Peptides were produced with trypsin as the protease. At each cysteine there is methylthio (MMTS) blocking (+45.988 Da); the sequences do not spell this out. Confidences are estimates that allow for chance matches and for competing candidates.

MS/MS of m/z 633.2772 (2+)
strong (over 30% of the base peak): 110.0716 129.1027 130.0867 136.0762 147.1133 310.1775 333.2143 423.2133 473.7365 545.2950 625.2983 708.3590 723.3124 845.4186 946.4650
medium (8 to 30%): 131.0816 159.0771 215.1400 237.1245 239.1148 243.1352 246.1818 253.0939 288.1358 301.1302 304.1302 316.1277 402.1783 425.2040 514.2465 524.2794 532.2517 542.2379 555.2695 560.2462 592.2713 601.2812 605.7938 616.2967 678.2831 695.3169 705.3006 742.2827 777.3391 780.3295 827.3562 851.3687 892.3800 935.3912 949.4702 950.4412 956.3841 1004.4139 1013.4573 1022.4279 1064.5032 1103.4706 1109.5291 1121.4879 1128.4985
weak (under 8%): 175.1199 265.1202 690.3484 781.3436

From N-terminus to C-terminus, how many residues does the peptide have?
Number of residues: 11.

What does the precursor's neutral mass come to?
That works out to 1264.540 Da: (m/z − 1.00728) × 2.

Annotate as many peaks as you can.
147.1133: y(1) +K; 310.1775: y(2) +Y; 425.2040: y(3) +D; 524.2794: y(4) +V; 1013.4573: y(9); 1128.4985: y(10) +D; 253.0939: b(2) +HD; 742.2827: b(7); 956.3841: b(9) +VD; 129.1027: y(1)-H2O; 130.0867: y(1)-NH3; 949.4702: y(9)-CH4SO; 678.2831: b(7)-CH4SO; 892.3800: b(9)-CH4SO; 601.2812: precursor-CH4SO^2; 110.0716: H immonium; 136.0762: Y immonium

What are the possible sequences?
#1 HDGAM[+15.9949]VDVDYK 99%